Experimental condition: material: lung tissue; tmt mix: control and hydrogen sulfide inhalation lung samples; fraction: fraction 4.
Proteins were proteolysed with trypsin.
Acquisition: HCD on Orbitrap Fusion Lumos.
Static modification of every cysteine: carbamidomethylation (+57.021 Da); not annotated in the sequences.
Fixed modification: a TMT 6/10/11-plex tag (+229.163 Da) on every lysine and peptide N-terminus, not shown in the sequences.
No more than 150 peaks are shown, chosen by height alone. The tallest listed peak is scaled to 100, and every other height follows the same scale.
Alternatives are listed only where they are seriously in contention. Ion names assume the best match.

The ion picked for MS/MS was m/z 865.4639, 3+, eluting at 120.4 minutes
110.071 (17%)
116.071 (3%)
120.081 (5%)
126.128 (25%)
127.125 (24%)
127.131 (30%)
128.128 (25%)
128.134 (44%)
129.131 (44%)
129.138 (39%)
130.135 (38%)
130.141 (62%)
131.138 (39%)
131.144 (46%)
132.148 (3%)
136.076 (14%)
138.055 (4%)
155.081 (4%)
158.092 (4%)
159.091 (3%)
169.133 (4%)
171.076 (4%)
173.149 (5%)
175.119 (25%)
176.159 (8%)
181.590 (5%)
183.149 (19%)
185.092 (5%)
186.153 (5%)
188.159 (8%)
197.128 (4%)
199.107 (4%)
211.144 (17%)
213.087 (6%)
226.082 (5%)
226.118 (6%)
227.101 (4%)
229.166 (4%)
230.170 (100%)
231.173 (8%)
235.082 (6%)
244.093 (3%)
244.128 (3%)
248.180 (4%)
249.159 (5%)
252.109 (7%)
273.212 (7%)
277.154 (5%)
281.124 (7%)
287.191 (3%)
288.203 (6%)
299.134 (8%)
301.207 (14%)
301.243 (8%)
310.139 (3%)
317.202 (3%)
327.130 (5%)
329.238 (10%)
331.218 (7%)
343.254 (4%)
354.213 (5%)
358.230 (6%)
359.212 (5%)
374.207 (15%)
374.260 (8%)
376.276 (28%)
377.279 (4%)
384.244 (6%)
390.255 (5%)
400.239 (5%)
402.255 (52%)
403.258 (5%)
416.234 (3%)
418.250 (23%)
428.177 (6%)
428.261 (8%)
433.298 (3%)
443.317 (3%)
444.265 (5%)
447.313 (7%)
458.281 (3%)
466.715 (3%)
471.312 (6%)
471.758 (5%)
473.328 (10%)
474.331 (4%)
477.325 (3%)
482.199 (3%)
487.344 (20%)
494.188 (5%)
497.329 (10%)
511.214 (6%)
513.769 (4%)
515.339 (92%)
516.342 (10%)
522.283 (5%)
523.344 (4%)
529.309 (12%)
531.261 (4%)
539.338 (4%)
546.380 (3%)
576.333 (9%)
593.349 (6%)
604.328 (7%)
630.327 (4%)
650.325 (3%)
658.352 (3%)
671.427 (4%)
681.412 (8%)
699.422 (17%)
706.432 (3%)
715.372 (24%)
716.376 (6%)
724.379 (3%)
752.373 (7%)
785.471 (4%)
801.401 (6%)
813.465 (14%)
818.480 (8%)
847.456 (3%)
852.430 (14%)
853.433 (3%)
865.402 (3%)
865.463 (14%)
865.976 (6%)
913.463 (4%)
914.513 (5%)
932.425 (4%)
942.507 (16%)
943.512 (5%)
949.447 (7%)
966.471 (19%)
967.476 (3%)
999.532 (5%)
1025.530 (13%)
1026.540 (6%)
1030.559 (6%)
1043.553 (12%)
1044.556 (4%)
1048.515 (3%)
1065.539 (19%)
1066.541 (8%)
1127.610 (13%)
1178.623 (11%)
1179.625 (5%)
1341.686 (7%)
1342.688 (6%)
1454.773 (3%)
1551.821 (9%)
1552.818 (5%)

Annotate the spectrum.
110.071 imm(H), 126.128 reporter, 127.125 reporter, 127.131 reporter, 128.128 reporter, 128.134 reporter, 129.131 reporter, 129.138 reporter, 130.135 reporter, 130.141 reporter, 131.138 reporter, 131.144 reporter, 132.148 reporter isotope, 136.076 imm(Y), 155.081 int(GP), 158.092 y(1)-NH3, 169.133 int(PV-CO), 175.119 y(1), 183.149 int(IP-CO), 185.092 int(PS), 197.128 int(PV), 199.107 int(TP), 211.144 int(IP), 226.082 int(NE-H2O), 230.170 intact tag, 231.173 intact tag isotope, 244.093 int(NE), 249.159 int(LY-CO), 252.109 int(NH), 273.212 a(1), 277.154 int(LY), 281.124 int(PSN-H2O), 299.134 int(PSN), 301.207 b(1), 354.213 y(3)-NH3, 374.207 int(PLY), 374.260 a(2), 384.244 b(2)-H2O, 402.255 b(2), 403.258 b(2) isotope, 428.177 int(PSNE), 428.261 y(4), 487.344 a(3), 497.329 b(3)-H2O, 515.339 b(3), 516.342 b(3) isotope, 529.309 y(5), 658.352 y(6), 671.427 a(5), 681.412 b(5)-H2O, 699.422 b(5), 715.372 y(7), 716.376 y(7) isotope, 785.471 a(6), 813.465 b(6), 852.430 y(8), 853.433 y(8) isotope, 865.463 precursor^3+, 914.513 a(7), 942.507 b(7), 943.512 b(7) isotope, 949.447 y(9)-NH3, 966.471 y(9), 967.476 y(9) isotope, 1043.553 b(8), 1044.556 b(8) isotope, 1048.515 y(10)-NH3, 1065.539 y(10), 1066.541 y(10) isotope, 1178.623 y(11), 1179.625 y(11) isotope, 1341.686 y(12), 1342.688 y(12) isotope, 1454.773 y(13), 1551.821 y(14), 1552.818 y(14) isotope

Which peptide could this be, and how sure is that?
ATIPSNETPLYLVNHGETGPVR - very high, 99%